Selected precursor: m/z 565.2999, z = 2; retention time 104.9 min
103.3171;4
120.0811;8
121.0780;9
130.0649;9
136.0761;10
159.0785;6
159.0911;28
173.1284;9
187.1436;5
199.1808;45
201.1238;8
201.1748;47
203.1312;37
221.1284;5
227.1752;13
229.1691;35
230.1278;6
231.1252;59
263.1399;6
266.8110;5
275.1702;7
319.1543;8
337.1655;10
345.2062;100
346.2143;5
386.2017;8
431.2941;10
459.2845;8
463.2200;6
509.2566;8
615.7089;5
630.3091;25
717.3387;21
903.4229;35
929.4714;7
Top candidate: ILWSPEEQK (prob. 0.99)
Mods: none
Calculated mass: 1128.5815 Da
Explained intensity: 29%
Bond coverage: 4 of 8
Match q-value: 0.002
Precursor neutral mass: 1128.585 Da
Cleavage: one end was not made by the enzyme
Labelled peaks:
| m/z | ion |
|---|---|
| 159.0911 | immonium W |
| 199.1808 | a2+ |
| 227.1752 | b2+ |
| 275.1702 | y2+ |
| 386.2017 | y3-H2O+ |
| 630.3091 | y5+ |
| 717.3387 | y6+ |
| 903.4229 | y7+ |

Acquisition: The material is from Physcomitrium patens. Experimental condition: material: protonema; treatment: high light; time: 1 h; mixed genotypes: wild type background (plastid roGFP2 sensor line) and gr1 knockout. Digestion of the proteins employed trypsin. Acquisition details: instrument Q Exactive, fragmentation HCD.